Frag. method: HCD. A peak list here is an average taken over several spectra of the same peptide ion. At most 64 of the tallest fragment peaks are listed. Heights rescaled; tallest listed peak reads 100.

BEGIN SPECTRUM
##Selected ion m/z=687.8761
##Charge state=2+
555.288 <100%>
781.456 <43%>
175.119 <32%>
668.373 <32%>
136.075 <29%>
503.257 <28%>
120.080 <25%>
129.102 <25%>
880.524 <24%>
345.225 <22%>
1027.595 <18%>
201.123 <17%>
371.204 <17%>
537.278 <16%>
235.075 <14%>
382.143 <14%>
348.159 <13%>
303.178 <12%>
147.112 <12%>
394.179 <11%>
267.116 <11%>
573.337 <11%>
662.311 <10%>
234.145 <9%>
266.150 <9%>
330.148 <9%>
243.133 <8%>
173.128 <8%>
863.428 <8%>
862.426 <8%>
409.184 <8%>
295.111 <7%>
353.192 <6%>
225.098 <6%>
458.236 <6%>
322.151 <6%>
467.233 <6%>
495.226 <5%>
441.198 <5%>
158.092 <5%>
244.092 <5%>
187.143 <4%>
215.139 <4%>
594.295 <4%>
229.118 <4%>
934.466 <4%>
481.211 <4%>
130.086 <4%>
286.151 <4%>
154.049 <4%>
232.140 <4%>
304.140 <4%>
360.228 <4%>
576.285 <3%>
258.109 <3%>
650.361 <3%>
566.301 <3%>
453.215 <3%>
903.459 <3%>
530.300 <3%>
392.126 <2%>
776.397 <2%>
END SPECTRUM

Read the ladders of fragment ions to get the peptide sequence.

The precursor's neutral mass is 1373.738 Da, given m/z 687.8761 and charge 2+.

Stepping through the y ions from the C-terminus, beginning from water plus a proton (19.018):
y1 147.112: +128.094 = K
y2 234.145: +87.033 = S
y3 371.204: +137.059 = H
y4 458.236: +87.032 = S
y5 555.288: +97.052 = P
y6 668.373: +113.085 = L/I
y7 781.456: +113.083 = L/I
y8 880.524: +99.068 = V
y9 1027.595: +147.071 = F
Last y ion to MH+: 347.15 = a gap, left open

b series (read from the N-terminus; start 1.007, a proton):
b2 201.123: +200.116 = a gap consistent with L/I + S, or T + V
b3 348.159: +147.036 = M(+15.99)
b4 495.226: +147.067 = F
b5 594.295: +99.069 = V

Reading, N- to C-terminus: (200.116 Da)M[+15.9949]FVLLPSHSK (unresolved stretches are given as masses). I and L are not distinguished.

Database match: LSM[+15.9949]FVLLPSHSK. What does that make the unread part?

- LS: calculated 200.116, observed 200.116
Whole peptide: calculated 1373.738 Da, measured 1373.738.

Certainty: 0.99
Annotated peaks:
m/z 147.112: y1
m/z 234.145: y2
m/z 371.204: y3
m/z 458.236: y4
m/z 555.288: y5
m/z 668.373: y6
m/z 781.456: y7
m/z 880.524: y8
m/z 1027.595: y9
m/z 201.123: b2
m/z 348.159: b3
m/z 495.226: b4
m/z 594.295: b5
m/z 129.102: y1-H2O
m/z 130.086: y1-NH3
m/z 353.192: y3-H2O
m/z 537.278: y5-H2O
m/z 650.361: y6-H2O
m/z 330.148: b3-H2O
m/z 530.300: b5-CH4SO
m/z 576.285: b5-H2O
m/z 173.128: a2
m/z 467.233: a4
m/z 566.301: a5
m/z 225.098: int(SH)
m/z 235.075: int(SM[+15.9949])
m/z 267.116: int(M[+15.9949]F-CO)
m/z 295.111: int(M[+15.9949]F)
m/z 304.140: int(PSH-H2O)
m/z 322.151: int(PSH)
m/z 360.228: int(FVL)
m/z 382.143: int(SM[+15.9949]F)
m/z 394.179: int(M[+15.9949]FV)
m/z 409.184: int(PSHS)
m/z 481.211: int(SM[+15.9949]FV)
m/z 120.080: Imm-F